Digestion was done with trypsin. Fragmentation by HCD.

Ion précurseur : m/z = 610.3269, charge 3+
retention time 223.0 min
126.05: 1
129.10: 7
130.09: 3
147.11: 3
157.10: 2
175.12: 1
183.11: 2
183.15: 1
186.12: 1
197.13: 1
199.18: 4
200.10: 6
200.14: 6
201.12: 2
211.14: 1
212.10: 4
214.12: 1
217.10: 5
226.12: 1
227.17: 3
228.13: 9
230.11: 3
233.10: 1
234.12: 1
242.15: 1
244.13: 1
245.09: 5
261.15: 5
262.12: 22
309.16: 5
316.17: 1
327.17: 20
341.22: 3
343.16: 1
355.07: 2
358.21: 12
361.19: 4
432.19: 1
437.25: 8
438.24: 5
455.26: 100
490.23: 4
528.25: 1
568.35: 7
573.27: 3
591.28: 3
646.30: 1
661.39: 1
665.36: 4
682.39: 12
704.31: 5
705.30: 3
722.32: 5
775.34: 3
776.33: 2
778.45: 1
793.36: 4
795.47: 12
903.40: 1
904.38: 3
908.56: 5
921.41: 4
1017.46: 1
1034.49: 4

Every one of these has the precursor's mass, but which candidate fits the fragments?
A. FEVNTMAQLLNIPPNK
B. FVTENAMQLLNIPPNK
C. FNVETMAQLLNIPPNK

Answer: C
Matched b and y ion counts: 15 for A, 13 for B and 17 for C.

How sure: 0.99
Ion assignments: 129.10 [y1-H2O+], 130.09 [y1-NH3+], 147.11 [y1+], 183.15 [internal IP-CO], 186.12 [internal NV-CO], 199.18 [internal LL-CO], 200.10 [internal AQ], 211.14 [internal IP], 212.10 [internal PN], 214.12 [internal NV], 227.17 [internal LL], 228.13 [y4++], 233.10 [internal TM], 234.12 [a2+], 242.15 [internal QL], 244.13 [y2-NH3+], 245.09 [b2-NH3+], 261.15 [y2+], 262.12 [b2+], 309.16 [internal PPN], 341.22 [internal LLN], 343.16 [internal NVE], 358.21 [y3+], 361.19 [b3+], 432.19 [internal TMAQ], 437.25 [y4-H2O+], 438.24 [y4-NH3+], 455.26 [y4+], 490.23 [b4+], 568.35 [y5+], 573.27 [b5-H2O+], 591.28 [b5+], 665.36 [y6-NH3+], 682.39 [y6+], 704.31 [b6-H2O+], 722.32 [b6+], 775.34 [b7-H2O+], 776.33 [b7-NH3+], 778.45 [y7-NH3+], 793.36 [b7+], 795.47 [y7+], 903.40 [b8-H2O+], 904.38 [b8-NH3+], 908.56 [y8+], 921.41 [b8+], 1017.46 [b9-NH3+], 1034.49 [b9+]